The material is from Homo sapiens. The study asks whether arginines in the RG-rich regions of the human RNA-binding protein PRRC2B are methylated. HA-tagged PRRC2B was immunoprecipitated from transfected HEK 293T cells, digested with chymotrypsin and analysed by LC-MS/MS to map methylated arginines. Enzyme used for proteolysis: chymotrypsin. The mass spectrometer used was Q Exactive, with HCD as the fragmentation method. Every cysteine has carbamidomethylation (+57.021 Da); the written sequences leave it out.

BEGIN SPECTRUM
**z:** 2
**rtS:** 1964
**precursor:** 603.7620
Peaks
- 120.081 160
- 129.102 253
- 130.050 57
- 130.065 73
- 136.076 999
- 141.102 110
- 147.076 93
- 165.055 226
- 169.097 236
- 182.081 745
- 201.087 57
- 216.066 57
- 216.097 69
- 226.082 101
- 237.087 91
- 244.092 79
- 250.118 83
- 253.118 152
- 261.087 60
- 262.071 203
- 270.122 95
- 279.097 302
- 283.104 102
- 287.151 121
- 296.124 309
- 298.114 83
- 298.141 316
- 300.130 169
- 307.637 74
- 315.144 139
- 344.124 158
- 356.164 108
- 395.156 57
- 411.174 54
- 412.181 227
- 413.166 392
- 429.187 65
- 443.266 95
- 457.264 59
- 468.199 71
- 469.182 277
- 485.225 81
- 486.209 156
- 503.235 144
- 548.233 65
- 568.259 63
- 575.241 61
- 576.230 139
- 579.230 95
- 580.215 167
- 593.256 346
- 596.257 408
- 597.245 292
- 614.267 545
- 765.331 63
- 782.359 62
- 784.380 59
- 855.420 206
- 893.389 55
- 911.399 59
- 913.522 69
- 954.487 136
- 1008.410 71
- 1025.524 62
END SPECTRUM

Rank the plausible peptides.
QWNGQPAENY [99%]

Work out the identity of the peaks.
{"182.081": "y1 +Y", "296.124": "y2 +N", "593.256": "y5 +PAE", "315.144": "b2 +QW", "429.187": "b3 +N", "486.209": "b4 +G", "614.267": "b5 +Q", "782.359": "b7 +PA", "911.399": "b8 +E", "279.097": "y2-NH3", "575.241": "y5-H2O", "576.230": "y5-NH3", "298.114": "b2-NH3", "411.174": "b3-H2O", "468.199": "b4-H2O", "469.182": "b4-NH3", "596.257": "b5-H2O", "597.245": "b5-NH3", "765.331": "b7-NH3", "893.389": "b8-H2O", "1008.410": "b9-NH3", "287.151": "a2", "141.102": "int PA-CO", "169.097": "int PA", "201.087": "int AE", "216.097": "int EN-CO", "226.082": "int EN-H2O", "244.092": "int EN", "298.141": "int PAE", "300.130": "int NGQ", "412.181": "int PAEN", "136.076": "imm Y"}

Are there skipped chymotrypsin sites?
Yes; the enzyme missed 1, after W2.